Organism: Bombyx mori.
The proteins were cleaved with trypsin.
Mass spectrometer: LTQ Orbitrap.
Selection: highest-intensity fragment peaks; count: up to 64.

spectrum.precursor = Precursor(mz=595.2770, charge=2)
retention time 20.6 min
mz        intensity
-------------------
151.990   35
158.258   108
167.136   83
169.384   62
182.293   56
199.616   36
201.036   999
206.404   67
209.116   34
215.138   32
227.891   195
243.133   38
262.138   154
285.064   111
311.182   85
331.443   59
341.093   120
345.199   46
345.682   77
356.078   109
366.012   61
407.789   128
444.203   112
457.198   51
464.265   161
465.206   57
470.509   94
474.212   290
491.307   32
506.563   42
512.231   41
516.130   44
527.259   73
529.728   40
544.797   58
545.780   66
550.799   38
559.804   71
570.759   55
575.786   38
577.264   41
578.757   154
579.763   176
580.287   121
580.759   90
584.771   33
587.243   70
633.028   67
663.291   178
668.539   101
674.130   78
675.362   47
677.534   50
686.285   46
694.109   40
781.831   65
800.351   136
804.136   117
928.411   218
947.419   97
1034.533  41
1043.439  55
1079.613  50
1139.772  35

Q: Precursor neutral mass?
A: It is 1188.539 Da, since (m/z − 1.00728) × 2 gives that value.

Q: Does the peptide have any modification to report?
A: Yes (deamidation on N9).

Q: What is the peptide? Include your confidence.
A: LEFHATNDN[Deamidated]K (prob. 98%)

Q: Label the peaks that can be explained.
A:
215.138 → a2+
243.133 → b2+
262.138 → y2+
465.206 → y8-H2O++
474.212 → y8++
527.259 → b4+
529.728 → y9-H2O++
580.287 → b5-H2O+
663.291 → y6+
800.351 → y7+
928.411 → b8+
947.419 → y8+
1043.439 → b9+

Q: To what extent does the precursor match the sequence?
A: Error -1.4 ppm vs. calculated m/z 595.2778.

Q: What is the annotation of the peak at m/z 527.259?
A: The peak at m/z 527.259 is assigned to b4+, which represents the first 4 residues (LEFH), charge 1+.